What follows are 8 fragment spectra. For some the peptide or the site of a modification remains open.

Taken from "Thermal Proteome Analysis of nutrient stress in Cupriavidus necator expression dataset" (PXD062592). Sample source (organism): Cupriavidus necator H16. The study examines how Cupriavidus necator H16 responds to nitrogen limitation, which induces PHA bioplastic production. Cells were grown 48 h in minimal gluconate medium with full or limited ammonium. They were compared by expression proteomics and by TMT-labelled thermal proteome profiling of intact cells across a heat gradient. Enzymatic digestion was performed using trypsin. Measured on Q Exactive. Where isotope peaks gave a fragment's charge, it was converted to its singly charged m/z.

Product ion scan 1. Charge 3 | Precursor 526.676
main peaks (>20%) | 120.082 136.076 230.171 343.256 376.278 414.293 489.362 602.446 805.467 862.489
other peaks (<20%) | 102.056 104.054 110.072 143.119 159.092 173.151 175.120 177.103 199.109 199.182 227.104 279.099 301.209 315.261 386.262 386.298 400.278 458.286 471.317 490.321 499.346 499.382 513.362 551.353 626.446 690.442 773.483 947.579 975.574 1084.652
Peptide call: (+229.16)-LALYDGILIK(+229.16) picked at isotope +1 - 99%
Backbone bonds with an ion: 8 of 9 | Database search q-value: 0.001 | From protein: Probable nicotinate-nucleotide pyrophosphorylase [carboxylating] (nadC, Q0K7A9)
Identified fragments: 136.076 -> Imm-Y, 230.171 -> whole tag, 279.099 -> YD internal, 315.261 -> a1, 343.256 -> b1, 376.278 -> y1, 386.298 -> a2, 414.293 -> b2, 489.362 -> y2, 499.382 -> a3, 602.446 -> y3, 690.442 -> b4, 805.467 -> b5, 862.489 -> b6, 947.579 -> a7, 975.574 -> b7

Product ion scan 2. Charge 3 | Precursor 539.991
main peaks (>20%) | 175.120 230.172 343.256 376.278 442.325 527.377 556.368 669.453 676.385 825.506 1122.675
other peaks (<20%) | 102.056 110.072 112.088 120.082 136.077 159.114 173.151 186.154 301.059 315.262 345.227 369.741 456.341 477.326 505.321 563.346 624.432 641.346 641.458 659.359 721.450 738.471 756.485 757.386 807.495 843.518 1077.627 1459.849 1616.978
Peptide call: (+229.16)-IVNISSVNGQ(+0.98)K(+229.16) - 98%
Backbone bonds with an ion: 9 of 10 | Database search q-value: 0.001 | From protein: Acetoacetyl-CoA reductase (phaB, P14697)
Identified fragments: 230.172 -> whole tag, 315.262 -> a1, 343.256 -> b1, 376.278 -> y1, 442.325 -> b2, 505.321 -> y2, 556.368 -> b3, 641.458 -> a4, 659.359 -> y4-NH3, 669.453 -> b4, 676.385 -> y4, 738.471 -> b5-H2O, 756.485 -> b5, 825.506 -> b6-H2O, 843.518 -> b6

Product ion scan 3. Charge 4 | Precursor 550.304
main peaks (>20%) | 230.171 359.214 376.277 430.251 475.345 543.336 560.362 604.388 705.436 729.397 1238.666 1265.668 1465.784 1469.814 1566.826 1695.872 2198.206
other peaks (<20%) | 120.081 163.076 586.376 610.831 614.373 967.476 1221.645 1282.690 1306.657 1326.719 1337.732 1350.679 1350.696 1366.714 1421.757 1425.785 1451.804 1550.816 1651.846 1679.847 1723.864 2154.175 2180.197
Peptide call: unknown

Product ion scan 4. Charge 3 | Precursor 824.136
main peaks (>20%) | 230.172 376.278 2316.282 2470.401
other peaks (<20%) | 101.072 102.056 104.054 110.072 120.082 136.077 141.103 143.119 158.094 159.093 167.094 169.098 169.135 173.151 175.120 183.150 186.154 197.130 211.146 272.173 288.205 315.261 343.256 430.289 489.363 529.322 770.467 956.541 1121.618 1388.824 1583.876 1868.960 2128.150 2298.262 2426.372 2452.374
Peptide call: (+229.16)-LSYASSGVGTPLNLAGELIK(+229.16) and a sodium ion in place of a proton (+21.982 Da), position not fixed by the fragments - 40%; else something unlisted - 60%
Identified fragments: 136.077 -> Imm-Y, 230.172 -> whole tag, 315.261 -> a1, 343.256 -> b1, 376.278 -> y1, 430.289 -> b2, 489.363 -> y2, 1868.960 -> b17, 2128.150 -> y19, 2470.401 -> precursor

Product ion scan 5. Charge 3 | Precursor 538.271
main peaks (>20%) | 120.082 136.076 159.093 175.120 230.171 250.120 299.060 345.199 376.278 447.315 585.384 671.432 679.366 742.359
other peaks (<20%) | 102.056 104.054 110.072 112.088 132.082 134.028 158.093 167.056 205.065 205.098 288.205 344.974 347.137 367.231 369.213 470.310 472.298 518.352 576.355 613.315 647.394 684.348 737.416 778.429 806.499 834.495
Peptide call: (+229.16)-DPNGEWFGFSAR picked at isotope +1 - 50%; else something unlisted - 50%
Identified fragments: 102.056 -> Imm-E, 112.088 -> Imm-R-NH3, 120.082 -> Imm-F, 158.093 -> y1-NH3, 159.093 -> Imm-W, 175.120 -> y1, 230.171 -> whole tag, 345.199 -> b1, 613.315 -> b4, 684.348 -> y6, 742.359 -> b5

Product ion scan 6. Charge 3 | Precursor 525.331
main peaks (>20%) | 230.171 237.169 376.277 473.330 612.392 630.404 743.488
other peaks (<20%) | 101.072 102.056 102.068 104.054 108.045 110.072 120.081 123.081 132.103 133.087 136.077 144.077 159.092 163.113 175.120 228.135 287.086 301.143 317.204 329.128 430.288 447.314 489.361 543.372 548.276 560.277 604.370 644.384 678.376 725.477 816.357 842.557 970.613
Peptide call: (+229.16)-SLLSIVQMPK(+229.16) - 99%
Backbone bonds with an ion: 9 of 9 | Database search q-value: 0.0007 | From protein: N5-carboxyaminoimidazole ribonucleotide mutase (purE, Q0KE52)
Identified fragments: 101.072 -> Imm-Q, 104.054 -> Imm-M, 228.135 -> VQ internal, 230.171 -> whole tag, 237.169 -> y2++, 317.204 -> b1, 376.277 -> y1, 430.288 -> b2, 473.330 -> y2, 543.372 -> b3, 604.370 -> y3, 612.392 -> b4-H2O, 630.404 -> b4, 725.477 -> b5-H2O, 743.488 -> b5, 842.557 -> b6, 970.613 -> b7

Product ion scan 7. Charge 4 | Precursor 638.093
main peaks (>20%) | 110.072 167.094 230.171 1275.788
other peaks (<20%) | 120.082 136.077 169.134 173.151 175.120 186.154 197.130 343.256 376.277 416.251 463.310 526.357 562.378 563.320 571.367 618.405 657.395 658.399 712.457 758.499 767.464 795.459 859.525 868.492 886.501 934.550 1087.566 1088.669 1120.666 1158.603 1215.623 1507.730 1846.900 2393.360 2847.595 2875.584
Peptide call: (+229.16)-EVLSHYEAYEFH(+57.02)PVVSK(+229.16) - 70%; else (+229.16)-EVLSHYEAYE(+57.02)FHPVVSK(+229.16) - 5%; else something unlisted - 25%
The doubt is over which residue is modified.
Identified fragments (top candidate): 110.072 -> Imm-H, 120.082 -> Imm-F, 136.077 -> Imm-Y, 230.171 -> whole tag, 376.277 -> y1, 463.310 -> y2, 562.378 -> y3, 571.367 -> b3, 658.399 -> b4, 758.499 -> y5, 767.464 -> a5, 795.459 -> b5, 1087.566 -> b7, 1158.603 -> b8

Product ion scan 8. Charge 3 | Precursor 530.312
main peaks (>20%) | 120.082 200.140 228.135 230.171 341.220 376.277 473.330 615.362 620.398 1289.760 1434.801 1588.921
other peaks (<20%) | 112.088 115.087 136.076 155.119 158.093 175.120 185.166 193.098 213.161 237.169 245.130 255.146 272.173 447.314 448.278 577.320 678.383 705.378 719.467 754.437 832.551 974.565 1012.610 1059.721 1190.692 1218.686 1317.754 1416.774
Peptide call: (+229.16)-FAEQIRPFVPR - 99%
Backbone bonds with an ion: 7 of 10 | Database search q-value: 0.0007 | From protein: Pyruvate dehydrogenase E1 component (pdhA, Q59097)
Identified fragments: 112.088 -> Imm-R-NH3, 120.082 -> Imm-F, 158.093 -> y1-NH3, 175.120 -> y1, 230.171 -> whole tag, 255.146 -> y2-NH3, 272.173 -> y2, 448.278 -> b2, 577.320 -> b3, 615.362 -> y5, 705.378 -> b4, 754.437 -> y6-NH3, 974.565 -> b6, 1012.610 -> y8, 1190.692 -> a8, 1218.686 -> b8, 1289.760 -> a9, 1317.754 -> b9, 1588.921 -> precursor